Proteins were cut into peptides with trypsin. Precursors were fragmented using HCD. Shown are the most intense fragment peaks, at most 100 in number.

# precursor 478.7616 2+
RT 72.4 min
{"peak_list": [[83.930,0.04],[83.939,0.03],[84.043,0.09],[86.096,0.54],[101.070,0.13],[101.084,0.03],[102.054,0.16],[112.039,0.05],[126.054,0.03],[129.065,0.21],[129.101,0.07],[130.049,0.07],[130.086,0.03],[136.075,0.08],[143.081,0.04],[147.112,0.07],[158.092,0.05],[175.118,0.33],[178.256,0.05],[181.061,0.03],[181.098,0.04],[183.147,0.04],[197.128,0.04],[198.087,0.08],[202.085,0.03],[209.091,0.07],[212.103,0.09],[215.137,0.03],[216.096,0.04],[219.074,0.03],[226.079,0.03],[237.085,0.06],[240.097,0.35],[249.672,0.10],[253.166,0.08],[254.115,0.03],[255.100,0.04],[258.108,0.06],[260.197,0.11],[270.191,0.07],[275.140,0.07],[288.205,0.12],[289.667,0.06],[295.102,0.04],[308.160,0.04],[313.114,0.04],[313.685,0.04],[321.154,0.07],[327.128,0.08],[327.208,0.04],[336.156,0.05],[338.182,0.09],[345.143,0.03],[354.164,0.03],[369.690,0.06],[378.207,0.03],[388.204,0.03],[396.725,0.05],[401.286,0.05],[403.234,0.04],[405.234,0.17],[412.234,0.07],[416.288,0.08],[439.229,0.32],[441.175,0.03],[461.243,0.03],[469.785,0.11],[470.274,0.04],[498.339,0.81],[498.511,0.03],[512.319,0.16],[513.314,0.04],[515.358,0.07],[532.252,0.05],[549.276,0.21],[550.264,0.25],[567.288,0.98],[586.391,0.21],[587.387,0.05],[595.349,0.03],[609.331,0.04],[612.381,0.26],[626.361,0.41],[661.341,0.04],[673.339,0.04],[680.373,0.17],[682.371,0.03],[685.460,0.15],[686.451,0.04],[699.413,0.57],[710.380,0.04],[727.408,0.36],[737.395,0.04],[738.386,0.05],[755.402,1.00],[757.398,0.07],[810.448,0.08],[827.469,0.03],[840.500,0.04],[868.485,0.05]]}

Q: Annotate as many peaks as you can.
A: 84.043: Imm-Q-NH3 | 86.096: Imm-L/I | 101.070: Imm-Q | 102.054: a1+ | 130.049: b1+ | 158.092: y1-NH3+ | 175.118: y1+ | 240.097: b2-H2O+ | 249.672: y4++ | 258.108: b2+ | 270.191: y2-H2O+ | 288.205: y2+ | 327.128: b3-H2O+ | 345.143: b3+ | 401.286: y3+ | 405.234: y7-H2O++ | 441.175: b4-H2O+ | 498.339: y4+ | 595.349: y5-NH3+ | 612.381: y5+ | 699.413: y6+ | 810.448: y7-NH3+ | 827.469: y7+

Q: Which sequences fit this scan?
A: [+42.0106]-SQSNPILR
Estimated confidence: 99%

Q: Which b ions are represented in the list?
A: b1, b2 and b3.

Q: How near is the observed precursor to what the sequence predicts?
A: 0.0 ppm, based on a calculated m/z of 478.7616.

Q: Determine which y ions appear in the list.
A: y1, y2, y3, y4, y5, y6 and y7.

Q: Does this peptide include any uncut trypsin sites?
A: None were missed.